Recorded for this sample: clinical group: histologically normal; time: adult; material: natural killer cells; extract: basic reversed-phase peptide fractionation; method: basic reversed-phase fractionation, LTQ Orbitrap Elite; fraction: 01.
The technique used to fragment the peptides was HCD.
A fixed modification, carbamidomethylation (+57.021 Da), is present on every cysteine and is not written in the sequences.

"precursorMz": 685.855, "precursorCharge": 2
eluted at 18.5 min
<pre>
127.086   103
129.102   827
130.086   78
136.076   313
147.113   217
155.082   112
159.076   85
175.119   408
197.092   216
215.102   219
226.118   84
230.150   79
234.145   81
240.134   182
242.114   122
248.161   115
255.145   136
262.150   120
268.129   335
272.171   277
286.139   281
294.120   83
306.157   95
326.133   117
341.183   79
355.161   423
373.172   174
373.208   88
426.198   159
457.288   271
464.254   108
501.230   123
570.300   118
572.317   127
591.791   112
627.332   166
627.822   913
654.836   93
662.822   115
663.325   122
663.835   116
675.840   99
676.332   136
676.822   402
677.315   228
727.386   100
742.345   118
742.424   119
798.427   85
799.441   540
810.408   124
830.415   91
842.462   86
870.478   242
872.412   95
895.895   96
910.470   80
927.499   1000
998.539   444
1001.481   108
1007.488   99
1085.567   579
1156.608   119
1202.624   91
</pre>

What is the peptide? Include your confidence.
1. [+42.0106]-ATASAGAGGIDGKPR | almost certain

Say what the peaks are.
internal AS at 159.076, y1 at 175.119, b2-H2O at 197.092, b2 at 215.102, y2-NH3 at 255.145, b3-H2O at 268.129, y2 at 272.171, b3 at 286.139, b4-H2O at 355.161, b4 at 373.172, b5-H2O at 426.198, y4 at 457.288, y10++ at 464.254, b6 at 501.230, y5 at 572.317, y7 at 742.424, y8 at 799.441, y9 at 870.478, y10-NH3 at 910.470, y10 at 927.499, y11 at 998.539, y12 at 1085.567, y13 at 1156.608

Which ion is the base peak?
m/z 927.499 is identified as y10, representing the last 10 residues (GAGGIDGKPR), charge 1+.